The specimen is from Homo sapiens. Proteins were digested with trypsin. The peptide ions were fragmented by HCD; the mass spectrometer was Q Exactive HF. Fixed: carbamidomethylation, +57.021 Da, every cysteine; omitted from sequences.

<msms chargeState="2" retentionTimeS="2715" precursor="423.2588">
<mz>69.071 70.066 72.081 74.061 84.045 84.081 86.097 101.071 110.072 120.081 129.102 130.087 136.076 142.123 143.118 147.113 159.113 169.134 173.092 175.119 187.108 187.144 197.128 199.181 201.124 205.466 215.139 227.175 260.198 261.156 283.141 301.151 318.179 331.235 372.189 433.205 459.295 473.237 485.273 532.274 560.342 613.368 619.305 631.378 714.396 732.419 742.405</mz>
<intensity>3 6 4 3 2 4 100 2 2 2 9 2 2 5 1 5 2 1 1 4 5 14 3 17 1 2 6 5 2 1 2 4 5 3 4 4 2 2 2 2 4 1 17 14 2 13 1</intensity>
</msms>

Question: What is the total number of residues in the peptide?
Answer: Its length is 8 residues.

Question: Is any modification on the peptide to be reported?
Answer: No, nothing to report.

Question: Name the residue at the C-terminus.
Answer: Residue: lysine (K).

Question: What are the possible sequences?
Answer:
  ITATQALK, 0.99

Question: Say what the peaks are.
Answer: 74.061 is imm T | 84.045 is imm Q-NH3 | 84.081 is imm K-NH3 | 86.097 is imm L/I | 101.071 is imm Q | 129.102 is y1-H2O | 130.087 is y1-NH3 | 147.113 is y1 | 173.092 is internal-TA | 187.144 is a2 | 197.128 is b2-H2O | 215.139 is b2 | 260.198 is y2 | 283.141 is internal-ATQ-H2O | 301.151 is internal-ATQ | 331.235 is y3 | 372.189 is internal-ATQA | 459.295 is y4 | 560.342 is y5 | 613.368 is y6-H2O | 631.378 is y6

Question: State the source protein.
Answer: Cyclin-dependent kinase 7 (CDK7, P50613), residues 284 to 291.

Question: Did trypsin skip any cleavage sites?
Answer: Count: 0.